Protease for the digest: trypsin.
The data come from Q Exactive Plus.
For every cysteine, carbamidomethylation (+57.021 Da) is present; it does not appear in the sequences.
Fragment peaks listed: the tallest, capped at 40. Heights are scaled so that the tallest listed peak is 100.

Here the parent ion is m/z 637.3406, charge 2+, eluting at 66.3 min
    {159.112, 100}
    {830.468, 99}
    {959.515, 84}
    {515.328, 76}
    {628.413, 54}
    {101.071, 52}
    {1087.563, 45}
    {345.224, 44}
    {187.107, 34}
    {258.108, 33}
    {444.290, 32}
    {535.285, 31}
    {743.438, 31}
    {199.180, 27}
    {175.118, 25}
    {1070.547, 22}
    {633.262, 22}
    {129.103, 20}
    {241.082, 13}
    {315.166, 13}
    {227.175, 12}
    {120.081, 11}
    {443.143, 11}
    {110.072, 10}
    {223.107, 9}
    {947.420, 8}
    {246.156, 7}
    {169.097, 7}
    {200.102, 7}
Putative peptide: SVQESDIAVVAR (near certain)
Modifications: none; Theoretical neutral mass: 1272.6674 Da; Explained intensity: 84%; Observed mass: 1272.667 Da; Residues whose order the peaks leave open: S1-V2
Marked peaks: {"immonium Q": 101.07, "a2": 159.11, "b2-H2O": 169.10, "y1": 175.12, "b2": 187.11, "y2": 246.16, "internal QE": 258.11, "b3": 315.17, "y3": 345.22, "y4": 444.29, "y5": 515.33, "y10-H2O^2": 535.29, "y6": 628.41, "y7": 743.44, "y8": 830.47, "y9": 959.52, "y10-NH3": 1070.55, "y10": 1087.56}